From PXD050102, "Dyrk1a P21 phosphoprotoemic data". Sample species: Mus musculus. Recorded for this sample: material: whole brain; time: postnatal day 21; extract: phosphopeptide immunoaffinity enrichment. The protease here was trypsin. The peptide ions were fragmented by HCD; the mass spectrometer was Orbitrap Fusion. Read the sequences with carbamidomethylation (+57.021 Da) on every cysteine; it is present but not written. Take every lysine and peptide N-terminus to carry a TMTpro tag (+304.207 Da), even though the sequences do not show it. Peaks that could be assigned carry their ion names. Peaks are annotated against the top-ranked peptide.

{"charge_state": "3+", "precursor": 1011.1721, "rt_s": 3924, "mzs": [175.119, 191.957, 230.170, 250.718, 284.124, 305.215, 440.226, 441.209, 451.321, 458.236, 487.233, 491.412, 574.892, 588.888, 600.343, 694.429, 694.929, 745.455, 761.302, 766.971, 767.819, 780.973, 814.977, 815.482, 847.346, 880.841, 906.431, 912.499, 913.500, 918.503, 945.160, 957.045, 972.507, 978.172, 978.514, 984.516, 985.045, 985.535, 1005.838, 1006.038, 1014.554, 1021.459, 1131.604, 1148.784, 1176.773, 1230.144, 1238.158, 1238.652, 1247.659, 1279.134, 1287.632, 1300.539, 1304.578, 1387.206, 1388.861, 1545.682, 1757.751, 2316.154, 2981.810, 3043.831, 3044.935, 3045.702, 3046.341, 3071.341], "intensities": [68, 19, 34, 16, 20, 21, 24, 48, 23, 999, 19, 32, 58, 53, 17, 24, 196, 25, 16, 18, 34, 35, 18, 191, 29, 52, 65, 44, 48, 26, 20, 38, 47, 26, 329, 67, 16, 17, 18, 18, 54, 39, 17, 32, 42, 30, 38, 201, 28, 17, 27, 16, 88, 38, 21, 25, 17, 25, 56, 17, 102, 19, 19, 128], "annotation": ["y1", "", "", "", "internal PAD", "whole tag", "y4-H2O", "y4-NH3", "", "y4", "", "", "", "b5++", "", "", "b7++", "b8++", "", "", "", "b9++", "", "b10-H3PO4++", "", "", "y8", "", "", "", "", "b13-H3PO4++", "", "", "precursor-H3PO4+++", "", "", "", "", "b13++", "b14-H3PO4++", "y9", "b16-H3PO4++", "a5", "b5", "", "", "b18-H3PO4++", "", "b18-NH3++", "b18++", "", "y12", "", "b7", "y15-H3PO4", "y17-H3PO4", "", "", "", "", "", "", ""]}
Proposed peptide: RKPSVPDTAS[+79.9663]PADDSFVDPGER (confidence 0.99)
Chemical formula: C115[13C]14H206N31[15N]4O46P
Theoretical neutral mass: 3030.4945 Da
Error: -0.0 ppm
Cleavages seen: 9 of 21
From protein: SH2/SH3 adapter protein Nck1 (Nck1, Q99M51)
Organism: Mus musculus